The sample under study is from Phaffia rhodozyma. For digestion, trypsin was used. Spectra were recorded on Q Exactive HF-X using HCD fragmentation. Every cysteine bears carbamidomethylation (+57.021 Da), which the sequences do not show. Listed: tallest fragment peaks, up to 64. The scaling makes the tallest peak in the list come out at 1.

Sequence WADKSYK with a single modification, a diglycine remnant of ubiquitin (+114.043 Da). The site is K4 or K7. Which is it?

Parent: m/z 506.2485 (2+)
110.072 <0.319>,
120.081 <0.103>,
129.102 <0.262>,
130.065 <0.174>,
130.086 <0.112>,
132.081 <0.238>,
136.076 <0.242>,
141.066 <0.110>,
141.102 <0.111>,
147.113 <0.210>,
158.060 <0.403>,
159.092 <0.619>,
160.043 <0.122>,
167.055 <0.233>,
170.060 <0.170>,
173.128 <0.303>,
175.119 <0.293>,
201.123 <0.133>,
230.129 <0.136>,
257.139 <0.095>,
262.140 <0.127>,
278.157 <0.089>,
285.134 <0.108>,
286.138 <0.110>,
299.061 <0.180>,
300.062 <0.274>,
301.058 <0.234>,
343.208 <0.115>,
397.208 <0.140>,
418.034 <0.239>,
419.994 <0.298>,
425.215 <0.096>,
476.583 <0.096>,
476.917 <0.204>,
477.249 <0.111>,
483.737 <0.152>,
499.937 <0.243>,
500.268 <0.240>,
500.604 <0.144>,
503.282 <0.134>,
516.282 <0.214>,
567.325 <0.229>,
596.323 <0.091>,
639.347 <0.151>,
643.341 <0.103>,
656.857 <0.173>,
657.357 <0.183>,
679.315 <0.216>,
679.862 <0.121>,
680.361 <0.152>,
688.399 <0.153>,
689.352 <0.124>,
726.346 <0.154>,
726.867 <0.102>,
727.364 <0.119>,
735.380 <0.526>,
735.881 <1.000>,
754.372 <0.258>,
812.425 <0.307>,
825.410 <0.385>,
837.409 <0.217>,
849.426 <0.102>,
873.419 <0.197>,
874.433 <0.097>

The modified residue is K4: WADK(+114.04)SYK. y1 at 147.113 and y3 at 397.208 can be matched with the modification on K4, but not with it on K7.

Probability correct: 99%
Peak identities: y1-H2O (129.102), y1-NH3 (130.086), immonium Y (136.076), y1 (147.113), immonium W (159.092), a2 (230.129), y3 (397.208), y4 (639.347), y5 (754.372), y6 (825.410)